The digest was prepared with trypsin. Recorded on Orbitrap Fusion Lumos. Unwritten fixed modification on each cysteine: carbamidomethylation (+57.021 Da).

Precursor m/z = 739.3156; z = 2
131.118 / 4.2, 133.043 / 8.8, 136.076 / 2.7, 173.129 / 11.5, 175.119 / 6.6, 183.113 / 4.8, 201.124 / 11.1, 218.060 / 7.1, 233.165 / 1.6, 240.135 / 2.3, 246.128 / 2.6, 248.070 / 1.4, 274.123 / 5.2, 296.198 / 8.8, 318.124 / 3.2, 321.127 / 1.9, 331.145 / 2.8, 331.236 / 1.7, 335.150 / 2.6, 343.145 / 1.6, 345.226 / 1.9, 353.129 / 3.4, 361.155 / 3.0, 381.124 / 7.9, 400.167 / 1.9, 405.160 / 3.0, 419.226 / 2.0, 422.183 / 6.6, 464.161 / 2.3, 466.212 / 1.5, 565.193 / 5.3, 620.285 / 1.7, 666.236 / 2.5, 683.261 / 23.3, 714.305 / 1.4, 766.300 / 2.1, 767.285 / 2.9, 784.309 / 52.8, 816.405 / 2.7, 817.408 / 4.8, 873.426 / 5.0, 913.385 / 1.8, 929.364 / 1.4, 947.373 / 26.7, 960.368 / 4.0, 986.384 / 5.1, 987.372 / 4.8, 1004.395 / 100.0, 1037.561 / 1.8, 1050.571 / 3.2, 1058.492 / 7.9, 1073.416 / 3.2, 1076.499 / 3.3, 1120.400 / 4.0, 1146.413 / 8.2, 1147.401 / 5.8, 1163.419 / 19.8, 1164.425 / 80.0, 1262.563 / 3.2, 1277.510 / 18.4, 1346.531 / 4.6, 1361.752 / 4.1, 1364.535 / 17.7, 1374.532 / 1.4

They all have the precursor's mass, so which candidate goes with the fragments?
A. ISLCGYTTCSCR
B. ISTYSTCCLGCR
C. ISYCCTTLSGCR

A, sequence ISLCGYTTCSCR.

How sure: 0.99
Annotation: 133.043 = Imm-C(cam), 136.076 = Imm-Y, 173.129 = a2, 175.119 = y1, 183.113 = b2-H2O, 201.124 = b2, 218.060 = internal CG, 246.128 = internal LC-CO, 248.070 = internal CS, 274.123 = internal LC, 296.198 = b3-H2O, 318.124 = y2-NH3, 331.145 = internal LCG, 335.150 = y2, 343.145 = internal SLC-H2O, 361.155 = internal SLC, 381.124 = internal CGY, 405.160 = y3-NH3, 422.183 = y3, 666.236 = y5-NH3, 683.261 = y5, 766.300 = y6-H2O, 767.285 = y6-NH3, 784.309 = y6, 929.364 = y7-H2O, 947.373 = y7, 986.384 = y8-H2O, 987.372 = y8-NH3, 1004.395 = y8, 1146.413 = y9-H2O, 1147.401 = y9-NH3, 1164.425 = y9, 1277.510 = y10, 1346.531 = y11-H2O, 1364.535 = y11